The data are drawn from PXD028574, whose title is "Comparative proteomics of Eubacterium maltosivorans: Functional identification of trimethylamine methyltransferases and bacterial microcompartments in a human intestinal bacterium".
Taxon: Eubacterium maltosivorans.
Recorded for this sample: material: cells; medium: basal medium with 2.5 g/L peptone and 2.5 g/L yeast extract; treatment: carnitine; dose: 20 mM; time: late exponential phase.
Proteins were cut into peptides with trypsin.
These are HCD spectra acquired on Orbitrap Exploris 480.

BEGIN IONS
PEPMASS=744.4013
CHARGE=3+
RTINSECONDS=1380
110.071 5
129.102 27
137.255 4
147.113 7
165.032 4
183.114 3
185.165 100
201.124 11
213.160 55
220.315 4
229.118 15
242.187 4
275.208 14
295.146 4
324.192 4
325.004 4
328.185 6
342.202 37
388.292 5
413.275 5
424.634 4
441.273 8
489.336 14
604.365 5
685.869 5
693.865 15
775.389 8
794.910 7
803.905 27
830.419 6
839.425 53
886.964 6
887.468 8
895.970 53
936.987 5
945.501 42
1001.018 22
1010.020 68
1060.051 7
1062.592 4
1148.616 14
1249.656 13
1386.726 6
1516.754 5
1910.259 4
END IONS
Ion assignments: {"immonium H": 110.071, "y1-18": 129.102, "y1": 147.113, "int(TV-18)": 183.114, "a2": 185.165, "int(TV)": 201.124, "b2": 213.160, "int(VE)": 229.118, "int(IK)": 242.187, "y2": 275.208, "b3-18": 324.192, "int(VEV)": 328.185, "b3": 342.202, "y3": 388.292, "a4": 413.275, "b4": 441.273, "y4": 489.336, "y5": 604.365, "y12^2+": 693.865, "y13^2+": 775.389, "y14-18^2+": 794.910, "y14^2+": 803.905, "y15-18^2+": 830.419, "y15^2+": 839.425, "y16-18^2+": 886.964, "y16-18^2+ iso1": 887.468, "y16^2+": 895.970, "y17-17^2+": 936.987, "y17^2+": 945.501, "y18-18^2+": 1001.018, "y18^2+": 1010.020, "y10": 1148.616, "y11": 1249.656, "y12": 1386.726}
Interpretation: LVEVIAGYHTSQETVDTIKK
Estimated confidence: firm
Could also be: none found
Modifications: none; Elemental formula: C99H163N25O33; Monoisotopic mass: 2230.1845 Da; Error: -1.1 ppm; Matched intensity: 93%; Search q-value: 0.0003; Source protein: 3-hydroxybutyryl-CoA dehydrogenase (CPZ25_015205, A0A4P9CAI7); Residues the ladder does not order: L1-V2, S11-V15